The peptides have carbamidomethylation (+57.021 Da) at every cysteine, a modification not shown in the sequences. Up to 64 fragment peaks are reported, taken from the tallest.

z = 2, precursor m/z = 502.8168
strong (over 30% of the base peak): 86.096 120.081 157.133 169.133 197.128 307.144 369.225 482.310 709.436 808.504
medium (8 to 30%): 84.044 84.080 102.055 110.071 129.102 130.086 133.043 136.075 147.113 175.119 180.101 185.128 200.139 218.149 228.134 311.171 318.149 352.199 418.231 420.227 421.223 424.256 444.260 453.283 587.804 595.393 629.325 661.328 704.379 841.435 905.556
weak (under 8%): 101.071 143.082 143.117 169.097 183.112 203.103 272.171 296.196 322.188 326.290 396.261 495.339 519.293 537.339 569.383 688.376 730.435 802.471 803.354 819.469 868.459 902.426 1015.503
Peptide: VPVNLLPPR
Chance of being right: 99%
Chemical formula: C47H81N13O11
Calculated monoisotopic mass: 1003.6179 Da
Precursor mass error: +1.2 ppm
Explained intensity: 52%
Cleavages seen: 8 of 8
Precursor neutral mass: 1003.619 Da
Ion assignments: [(86.096, "imm L/I"), (169.133, "a2"), (175.119, "y1"), (197.128, "b2"), (200.139, "int NL-CO"), (228.134, "int NL"), (272.171, "y2"), (296.196, "b3"), (311.171, "int PVN"), (352.199, "y3-NH3"), (369.225, "y3"), (424.256, "int PVNL"), (453.283, "y8^2"), (482.310, "y4"), (537.339, "int PVNLL"), (595.393, "y5"), (709.436, "y6"), (808.504, "y7"), (905.556, "y8")]

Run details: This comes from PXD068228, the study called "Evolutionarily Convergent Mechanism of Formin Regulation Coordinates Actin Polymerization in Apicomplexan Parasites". The sample derives from Toxoplasma gondii ME49. Experimental condition: strain: ME49; extract: in-gel tryptic digest. Peptides were generated by digestion with trypsin. Spectra from Orbitrap Eclipse.